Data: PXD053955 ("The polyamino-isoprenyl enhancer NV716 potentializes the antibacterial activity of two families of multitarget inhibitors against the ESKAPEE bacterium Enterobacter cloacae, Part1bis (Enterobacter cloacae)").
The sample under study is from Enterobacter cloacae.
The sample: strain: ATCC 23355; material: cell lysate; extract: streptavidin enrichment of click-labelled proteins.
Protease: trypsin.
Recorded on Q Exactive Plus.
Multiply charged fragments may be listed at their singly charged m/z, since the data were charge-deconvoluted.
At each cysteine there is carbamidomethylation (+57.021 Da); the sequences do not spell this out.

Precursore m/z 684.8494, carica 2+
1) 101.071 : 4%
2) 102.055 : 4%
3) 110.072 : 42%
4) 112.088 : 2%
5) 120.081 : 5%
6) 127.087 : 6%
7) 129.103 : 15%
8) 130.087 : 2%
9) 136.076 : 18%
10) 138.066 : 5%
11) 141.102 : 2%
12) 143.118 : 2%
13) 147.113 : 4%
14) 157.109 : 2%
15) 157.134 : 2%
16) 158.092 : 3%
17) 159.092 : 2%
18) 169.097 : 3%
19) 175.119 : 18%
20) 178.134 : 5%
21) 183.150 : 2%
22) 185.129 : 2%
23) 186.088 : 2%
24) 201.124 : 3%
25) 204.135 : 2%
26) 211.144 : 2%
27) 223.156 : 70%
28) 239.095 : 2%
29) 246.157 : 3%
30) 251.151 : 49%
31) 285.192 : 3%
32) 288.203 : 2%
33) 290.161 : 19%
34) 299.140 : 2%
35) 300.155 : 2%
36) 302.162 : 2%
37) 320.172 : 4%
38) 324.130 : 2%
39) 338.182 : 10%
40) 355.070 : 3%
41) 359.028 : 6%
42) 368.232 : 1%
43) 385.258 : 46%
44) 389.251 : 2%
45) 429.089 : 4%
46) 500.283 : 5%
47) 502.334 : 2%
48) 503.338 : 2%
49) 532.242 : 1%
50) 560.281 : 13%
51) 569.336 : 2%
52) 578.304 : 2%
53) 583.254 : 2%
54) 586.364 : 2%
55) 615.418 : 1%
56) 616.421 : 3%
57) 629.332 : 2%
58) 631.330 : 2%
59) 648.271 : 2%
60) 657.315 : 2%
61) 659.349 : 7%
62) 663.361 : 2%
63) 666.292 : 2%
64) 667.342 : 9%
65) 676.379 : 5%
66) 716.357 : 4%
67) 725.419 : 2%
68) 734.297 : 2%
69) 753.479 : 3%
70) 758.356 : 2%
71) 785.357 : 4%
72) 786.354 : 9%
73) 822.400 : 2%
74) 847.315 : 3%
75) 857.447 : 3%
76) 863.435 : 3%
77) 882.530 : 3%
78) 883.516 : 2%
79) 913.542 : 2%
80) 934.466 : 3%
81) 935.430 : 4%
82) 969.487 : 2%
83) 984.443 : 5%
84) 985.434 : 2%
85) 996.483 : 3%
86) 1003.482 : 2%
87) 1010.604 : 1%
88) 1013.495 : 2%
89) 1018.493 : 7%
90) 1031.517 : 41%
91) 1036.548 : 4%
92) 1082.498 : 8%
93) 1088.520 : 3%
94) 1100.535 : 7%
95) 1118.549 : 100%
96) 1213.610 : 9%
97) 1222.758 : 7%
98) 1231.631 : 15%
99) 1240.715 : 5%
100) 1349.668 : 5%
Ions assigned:
102.055  imm E
110.072  imm H
112.088  imm R-NH3
120.081  imm F
141.102  internal PA-CO
157.109  y1-H2O
158.092  y1-NH3
169.097  internal PA
175.119  y1
183.150  internal PL-CO
201.124  internal IS
211.144  internal PL
223.156  a2
251.151  b2
288.203  y2
320.172  b3-H2O
338.182  b3
368.232  y3-NH3
385.258  y3
500.283  y4
532.242  b10-H2O^2
629.332  y5
716.357  y6
863.435  y7
934.466  y8
984.443  b9
1031.517  y9
1100.535  y10-H2O
1118.549  y10
1231.631  y11
Potential peptides:
- HISPAFSEDPLR 0.99
PTMs: none
Formula: C61H93N17O19
Calculated mass: 1367.6834 Da
Intensity explained: 62%
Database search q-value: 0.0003
Measured neutral mass: 1367.684 Da
Residues whose order the peaks leave open: none